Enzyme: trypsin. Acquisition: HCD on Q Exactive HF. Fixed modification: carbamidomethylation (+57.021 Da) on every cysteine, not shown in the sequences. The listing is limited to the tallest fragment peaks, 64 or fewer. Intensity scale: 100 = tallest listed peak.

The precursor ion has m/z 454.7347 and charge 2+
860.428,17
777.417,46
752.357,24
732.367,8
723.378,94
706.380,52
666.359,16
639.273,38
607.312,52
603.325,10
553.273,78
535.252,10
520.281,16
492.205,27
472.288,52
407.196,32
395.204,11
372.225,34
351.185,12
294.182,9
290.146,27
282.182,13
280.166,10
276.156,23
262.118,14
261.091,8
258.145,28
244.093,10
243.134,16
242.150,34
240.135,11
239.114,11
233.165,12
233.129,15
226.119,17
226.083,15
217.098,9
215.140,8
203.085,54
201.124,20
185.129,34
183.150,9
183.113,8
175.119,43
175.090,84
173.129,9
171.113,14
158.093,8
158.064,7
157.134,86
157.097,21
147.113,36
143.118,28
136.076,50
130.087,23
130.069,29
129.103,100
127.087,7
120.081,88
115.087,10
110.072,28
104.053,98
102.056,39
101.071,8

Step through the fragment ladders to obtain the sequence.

Precursor m/z = 454.7347, charge = 2+, neutral mass = 907.455 Da.

y ions: C-terminus first, starting mass water plus a proton (19.018):
y1 147.113: +128.095 = K
y2 276.156: +129.043 = E
y3 407.196: +131.040 = M
y4 520.281: +113.085 = L/I
y5 607.312: +87.031 = S
y6 706.380: +99.068 = V
y7 777.417: +71.037 = A
Mass difference, last y ion to MH+: 131.05 = M

The peptide assignment is MAVSLMEK, for which the calculated mass is 907.451 Da. Note that the steps do not separate L from I.

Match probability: 0.99
Fragment annotation: y1-H2O = 129.103, Imm-M = 104.053, a2 = 175.090, b2 = 203.085, y6 = 706.380, y5 = 607.312, y7 = 777.417, Imm-E = 102.056, y1 = 147.113, y3 = 407.196, y2-H2O = 258.145, y2 = 276.156, y1-NH3 = 130.087, y4 = 520.281